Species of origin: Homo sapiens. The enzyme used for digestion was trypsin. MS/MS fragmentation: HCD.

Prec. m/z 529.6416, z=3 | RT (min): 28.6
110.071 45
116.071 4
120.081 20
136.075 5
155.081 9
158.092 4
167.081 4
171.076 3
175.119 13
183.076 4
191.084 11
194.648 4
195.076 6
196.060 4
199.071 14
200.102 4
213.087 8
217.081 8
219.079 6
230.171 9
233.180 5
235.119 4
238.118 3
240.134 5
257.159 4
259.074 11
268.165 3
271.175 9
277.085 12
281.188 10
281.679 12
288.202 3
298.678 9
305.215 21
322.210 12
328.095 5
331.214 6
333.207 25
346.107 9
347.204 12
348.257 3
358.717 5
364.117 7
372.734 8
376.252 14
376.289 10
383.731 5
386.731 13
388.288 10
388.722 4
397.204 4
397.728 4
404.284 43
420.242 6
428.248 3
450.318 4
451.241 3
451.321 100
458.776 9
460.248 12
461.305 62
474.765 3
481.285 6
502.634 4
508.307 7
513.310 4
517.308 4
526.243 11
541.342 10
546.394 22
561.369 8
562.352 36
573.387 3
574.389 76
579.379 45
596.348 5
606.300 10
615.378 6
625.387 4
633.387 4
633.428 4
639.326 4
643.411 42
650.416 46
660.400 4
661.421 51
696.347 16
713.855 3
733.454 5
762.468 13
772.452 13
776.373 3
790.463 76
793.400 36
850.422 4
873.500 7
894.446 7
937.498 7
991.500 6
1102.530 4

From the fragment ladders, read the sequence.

A precursor at m/z 529.6416 with charge 3+ means a neutral mass of 1585.903 Da.

y ladder, starting at 19.018 for water plus a proton, read from the C-terminus:
y1 451.321: +432.303 = K(+304.21)
y2 579.379: +128.058 = Q
y3 650.416: +71.037 = A
From the last y ion to the whole peptide (MH+): 936.49 = unidentified residues

b ions in order from the N-terminus, measured from a proton (1.007):
b1 404.284: +403.277 = V with the terminal +304.21
b2 461.305: +57.021 = G
b3 574.389: +113.084 = L/I
b4 661.421: +87.032 = S
b5 790.463: +129.042 = E
b6 937.498: +147.035 = M(+15.99)
MH+ - H2O - last b ion: 631.40 = unidentified residues

For the matched peptide, [+304.2071]-VGLSEM[+15.9949]AQK[+304.2071], the calculated mass is 1585.899 Da. Telling L from I takes more than these masses.

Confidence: 99%
Marked peaks: {"191.084": "int(M[+15.9949]A-CO)", "199.071": "int(SE-H2O)", "200.102": "int(AQ)", "217.081": "int(SE)", "219.079": "int(M[+15.9949]A)", "259.074": "int(EM[+15.9949]-H2O)", "277.085": "int(EM[+15.9949])", "281.679": "y2-NH3²⁺", "305.215": "whole tag", "346.107": "int(SEM[+15.9949]-H2O)", "364.117": "int(SEM[+15.9949])", "376.289": "a1", "404.284": "b1", "451.321": "y1", "461.305": "b2", "508.307": "precursor-CH4SO³⁺", "546.394": "a3", "561.369": "y2-H2O", "562.352": "y2-NH3", "574.389": "b3", "579.379": "y2", "633.387": "y3-NH3", "633.428": "a4", "643.411": "b4-H2O", "650.416": "y3", "661.421": "b4", "733.454": "y4-CH4SO", "762.468": "a5", "772.452": "b5-H2O", "790.463": "b5", "873.500": "b6-CH4SO", "937.498": "b6"}